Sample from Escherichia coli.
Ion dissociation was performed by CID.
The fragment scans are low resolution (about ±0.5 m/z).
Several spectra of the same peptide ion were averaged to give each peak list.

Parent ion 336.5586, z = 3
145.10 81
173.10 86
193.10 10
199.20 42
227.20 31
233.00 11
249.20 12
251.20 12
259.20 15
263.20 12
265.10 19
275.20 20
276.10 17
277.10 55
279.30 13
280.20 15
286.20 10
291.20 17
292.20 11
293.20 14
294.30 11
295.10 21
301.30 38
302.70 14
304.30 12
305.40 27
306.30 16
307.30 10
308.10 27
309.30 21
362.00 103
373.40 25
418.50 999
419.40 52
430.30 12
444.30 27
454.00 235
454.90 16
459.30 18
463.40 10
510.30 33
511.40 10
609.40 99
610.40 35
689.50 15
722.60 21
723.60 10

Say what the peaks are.
373.40 is y3+, 510.30 is y4+, 609.40 is y5+, 305.40 is y5++, 722.60 is y6+, 362.00 is y6++, 418.50 is y7++, 454.00 is y8++, 173.10 is b2+, 145.10 is a2+, 511.40 is y4+ M+1, 610.40 is y5+ M+1, 723.60 is y6+ M+1

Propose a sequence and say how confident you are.
TALLVHLLK
Match confidence: almost certain, 99%
Lower-ranked matches: none close

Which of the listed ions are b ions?
b2.

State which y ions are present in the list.
y3, y4, y5, y6, y7 and y8.

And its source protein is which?
ATP-dependent RNA helicase SrmB (srmB, P21507), residues 236 to 244.